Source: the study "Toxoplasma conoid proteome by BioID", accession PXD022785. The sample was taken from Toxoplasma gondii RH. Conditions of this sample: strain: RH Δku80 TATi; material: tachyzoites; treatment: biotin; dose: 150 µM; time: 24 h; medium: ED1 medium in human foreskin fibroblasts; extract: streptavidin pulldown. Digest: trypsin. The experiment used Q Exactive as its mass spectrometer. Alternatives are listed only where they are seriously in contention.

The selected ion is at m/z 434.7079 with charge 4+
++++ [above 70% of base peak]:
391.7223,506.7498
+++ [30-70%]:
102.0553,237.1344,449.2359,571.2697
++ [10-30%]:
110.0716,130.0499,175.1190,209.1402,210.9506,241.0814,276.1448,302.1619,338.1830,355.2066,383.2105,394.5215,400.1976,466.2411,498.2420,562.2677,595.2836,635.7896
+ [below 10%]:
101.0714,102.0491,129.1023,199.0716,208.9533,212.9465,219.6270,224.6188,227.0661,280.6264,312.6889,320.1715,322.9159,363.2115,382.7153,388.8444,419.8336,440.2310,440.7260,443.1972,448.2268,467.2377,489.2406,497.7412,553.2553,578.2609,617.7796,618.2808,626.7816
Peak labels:
391.7223 y(7) 2+
506.7498 y(9) 2+
449.2359 y(8) 2+
102.0553 imm E
237.1344 b(2)
571.2697 y(10) 2+
595.2836 b(5)
110.0716 imm H
466.2411 b(4)
175.1190 y(1)
562.2677 y(10)-H2O 2+
209.1402 a(2)
338.1830 b(3)
383.2105 y(7)-NH3 2+
635.7896 y(11) 2+
320.1715 b(3)-H2O
440.7260 y(8)-NH3 2+
497.7412 y(9)-H2O 2+
626.7816 y(11)-H2O 2+
363.2115 y(6) 2+
312.6889 y(5) 2+
382.7153 y(7)-H2O 2+
578.2609 b(5)-NH3
440.2310 y(8)-H2O 2+
448.2268 b(4)-H2O
224.6188 b(4)-H2O 2+
101.0714 imm Q
Candidate peptides:
  HVTQEEDDGTGHVRR: 99%
Molecular formula: C69H110N26O27 | Explained intensity: 73% | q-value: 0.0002 | Protein match: DnaJ domain-containing protein (BN1205_097460, A0A125YKL8) | Protein positions: 261-275 | Species: Toxoplasma gondii | Neutral mass: 1734.802 Da | Order not fixed by the main ion series: H1-V2, G11-R14